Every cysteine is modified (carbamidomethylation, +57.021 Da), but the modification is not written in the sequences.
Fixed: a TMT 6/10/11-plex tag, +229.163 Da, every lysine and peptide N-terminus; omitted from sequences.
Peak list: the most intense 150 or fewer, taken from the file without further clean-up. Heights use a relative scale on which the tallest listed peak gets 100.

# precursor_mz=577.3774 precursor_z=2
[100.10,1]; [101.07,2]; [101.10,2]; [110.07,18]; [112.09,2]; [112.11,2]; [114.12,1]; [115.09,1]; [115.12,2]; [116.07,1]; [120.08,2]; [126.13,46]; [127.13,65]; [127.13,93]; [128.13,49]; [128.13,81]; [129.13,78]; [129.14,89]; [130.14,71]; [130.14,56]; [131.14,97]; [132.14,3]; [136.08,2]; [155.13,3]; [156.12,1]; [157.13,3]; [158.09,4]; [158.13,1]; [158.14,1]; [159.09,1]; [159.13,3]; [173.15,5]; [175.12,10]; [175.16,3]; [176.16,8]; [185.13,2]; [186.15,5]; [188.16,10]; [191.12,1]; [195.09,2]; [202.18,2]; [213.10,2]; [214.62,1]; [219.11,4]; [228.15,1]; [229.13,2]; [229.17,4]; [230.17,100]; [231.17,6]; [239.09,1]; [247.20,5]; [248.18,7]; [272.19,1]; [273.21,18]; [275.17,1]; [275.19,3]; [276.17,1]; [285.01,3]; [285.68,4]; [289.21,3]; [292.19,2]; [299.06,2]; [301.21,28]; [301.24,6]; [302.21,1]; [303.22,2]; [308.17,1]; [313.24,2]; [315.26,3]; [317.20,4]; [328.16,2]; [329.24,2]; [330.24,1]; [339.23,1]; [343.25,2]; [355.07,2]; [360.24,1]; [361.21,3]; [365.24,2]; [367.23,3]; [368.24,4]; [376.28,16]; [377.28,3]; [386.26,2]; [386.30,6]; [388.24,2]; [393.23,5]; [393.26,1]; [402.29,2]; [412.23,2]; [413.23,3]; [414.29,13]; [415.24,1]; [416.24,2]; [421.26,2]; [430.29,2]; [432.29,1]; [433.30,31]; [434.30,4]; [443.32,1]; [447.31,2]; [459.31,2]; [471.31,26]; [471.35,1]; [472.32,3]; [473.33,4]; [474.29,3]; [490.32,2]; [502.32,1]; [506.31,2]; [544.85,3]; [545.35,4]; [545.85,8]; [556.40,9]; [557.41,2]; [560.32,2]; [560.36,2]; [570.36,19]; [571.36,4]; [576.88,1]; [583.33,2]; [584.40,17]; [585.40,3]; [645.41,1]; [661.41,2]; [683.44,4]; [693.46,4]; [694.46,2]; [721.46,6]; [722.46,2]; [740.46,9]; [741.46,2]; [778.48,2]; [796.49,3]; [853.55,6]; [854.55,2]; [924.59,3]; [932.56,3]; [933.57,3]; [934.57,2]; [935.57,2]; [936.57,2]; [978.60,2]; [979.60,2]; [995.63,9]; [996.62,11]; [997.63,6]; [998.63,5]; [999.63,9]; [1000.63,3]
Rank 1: ALGLHGK
Estimated probability: 0.99
Explained intensity: 79%; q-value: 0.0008; Protein match: ATP-binding cassette sub-family D member 3 (Abcd3, P55096); Location: 32-38; Protein's organism: Mus musculus
Fragment annotation:
imm H	110.07
reporter	126.13
reporter	127.13
reporter	127.13
reporter	128.13
reporter	128.13
reporter	129.13
reporter	129.14
reporter	130.14
reporter	130.14
reporter	131.14
reporter M+1	132.14
whole tag	230.17
whole tag M+1	231.17
a1	273.21
b1	301.21
b1 M+1	302.21
GLH internal	308.17
y1	376.28
y1 M+1	377.28
a2	386.30
b2	414.29
LGLH internal	421.26
y2	433.30
y2 M+1	434.30
a3	443.32
b3	471.31
b3 M+1	472.32
a4	556.40
a4 M+1	557.41
y3	570.36
y3 M+1	571.36
b4	584.40
b4 M+1	585.40
y4	683.44
a5	693.46
a5 M+1	694.46
b5	721.46
b5 M+1	722.46
y5	740.46
y5 M+1	741.46
b6	778.48
y6	853.55
y6 M+1	854.55

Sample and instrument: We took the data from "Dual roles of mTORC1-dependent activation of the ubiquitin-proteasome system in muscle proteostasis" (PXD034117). The sample was taken from Mus musculus. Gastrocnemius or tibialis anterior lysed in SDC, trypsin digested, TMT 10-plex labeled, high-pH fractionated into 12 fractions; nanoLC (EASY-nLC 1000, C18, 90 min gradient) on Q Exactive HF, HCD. Cleaved with trypsin. Data acquired on Q Exactive HF.